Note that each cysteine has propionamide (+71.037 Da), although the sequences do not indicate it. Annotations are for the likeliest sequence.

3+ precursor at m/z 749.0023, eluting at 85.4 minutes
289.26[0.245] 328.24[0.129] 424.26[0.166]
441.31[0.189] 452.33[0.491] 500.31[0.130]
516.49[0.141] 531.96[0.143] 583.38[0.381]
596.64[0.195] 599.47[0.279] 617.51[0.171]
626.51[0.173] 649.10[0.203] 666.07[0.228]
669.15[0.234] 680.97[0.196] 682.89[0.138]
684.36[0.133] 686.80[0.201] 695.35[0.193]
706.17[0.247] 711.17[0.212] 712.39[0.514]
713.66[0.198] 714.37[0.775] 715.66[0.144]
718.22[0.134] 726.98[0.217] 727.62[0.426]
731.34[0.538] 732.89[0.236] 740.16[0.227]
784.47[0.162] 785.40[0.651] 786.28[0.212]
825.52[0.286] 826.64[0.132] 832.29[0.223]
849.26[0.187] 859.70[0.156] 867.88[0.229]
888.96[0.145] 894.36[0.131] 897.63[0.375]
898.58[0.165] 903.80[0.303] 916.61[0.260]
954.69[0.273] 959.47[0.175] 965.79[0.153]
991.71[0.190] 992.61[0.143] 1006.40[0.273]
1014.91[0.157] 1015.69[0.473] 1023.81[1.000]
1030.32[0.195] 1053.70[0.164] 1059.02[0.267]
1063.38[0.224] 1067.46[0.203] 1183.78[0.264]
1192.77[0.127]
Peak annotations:
y2: 289.26
b3: 328.24
b4-NH3: 424.26
b4: 441.31
y3: 452.33
b6: 583.38
y4: 599.47
y11^2: 711.17
b7: 712.39
y5: 714.37
y6: 785.40
y6+i: 786.28
b8: 825.52
b8+i: 826.64
b16^2: 897.63
b9: 954.69
y16^2: 959.47
y17^2: 1023.81
b10: 1053.70
y8: 1063.38
Best match: AQQLAAELEVEM[Oxidation]MADM[Oxidation]YNR
Confidence in the match: 85%
Close rivals: AQQLAAELEVEMM[Oxidation]ADM[Oxidation]YNR - 10%
Modified residues: oxidation on M12 and oxidation on M16
Formula: C92H149N25O34S3
Monoisotopic mass: 2243.9861 Da
Explained intensity: 43%
Cleavages seen: 14 of 18
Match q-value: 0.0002
Order taken from the database: A1-Q2, M12-M13, N18-R19

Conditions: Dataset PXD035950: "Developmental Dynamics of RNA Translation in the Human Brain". Sample species: Homo sapiens. Conditions of this sample: material: neurons. The digesting enzyme was trypsin. These are CID spectra acquired on LTQ Orbitrap Velos. Fragment m/z values are accurate only to about 0.5.